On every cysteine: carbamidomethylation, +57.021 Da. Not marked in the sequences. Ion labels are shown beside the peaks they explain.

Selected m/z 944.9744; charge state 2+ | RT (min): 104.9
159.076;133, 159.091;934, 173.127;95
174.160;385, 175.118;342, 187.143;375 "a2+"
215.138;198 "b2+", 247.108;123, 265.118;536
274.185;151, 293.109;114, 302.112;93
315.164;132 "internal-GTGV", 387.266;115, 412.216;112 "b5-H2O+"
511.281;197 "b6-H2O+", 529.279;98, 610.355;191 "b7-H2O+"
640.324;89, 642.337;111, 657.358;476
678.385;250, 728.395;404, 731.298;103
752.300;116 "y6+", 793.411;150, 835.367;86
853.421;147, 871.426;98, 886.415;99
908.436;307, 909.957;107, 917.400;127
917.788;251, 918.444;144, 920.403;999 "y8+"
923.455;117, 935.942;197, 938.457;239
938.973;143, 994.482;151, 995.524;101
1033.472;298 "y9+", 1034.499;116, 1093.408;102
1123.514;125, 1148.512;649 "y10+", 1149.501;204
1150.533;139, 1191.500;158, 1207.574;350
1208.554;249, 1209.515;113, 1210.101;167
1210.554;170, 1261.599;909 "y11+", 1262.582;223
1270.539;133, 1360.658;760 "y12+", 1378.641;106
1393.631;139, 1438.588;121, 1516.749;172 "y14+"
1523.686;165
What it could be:
* TIGTGVVIDIPAMTEEDK | strong
Mods: none
Precursor mass error: -8.3 ppm
Intensity explained: 34%
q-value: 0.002
Observed mass: 1887.934 Da

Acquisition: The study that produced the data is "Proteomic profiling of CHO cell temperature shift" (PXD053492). The sample was obtained from Cricetulus griseus. Recorded for this sample: strain: CHO-K1 (monoclonal antibody producing); material: cells; medium: SFM-II; treatment: temperature shift to 31 °C. Digestion was done with trypsin. Spectra were acquired by HCD fragmentation; the instrument was Orbitrap Eclipse.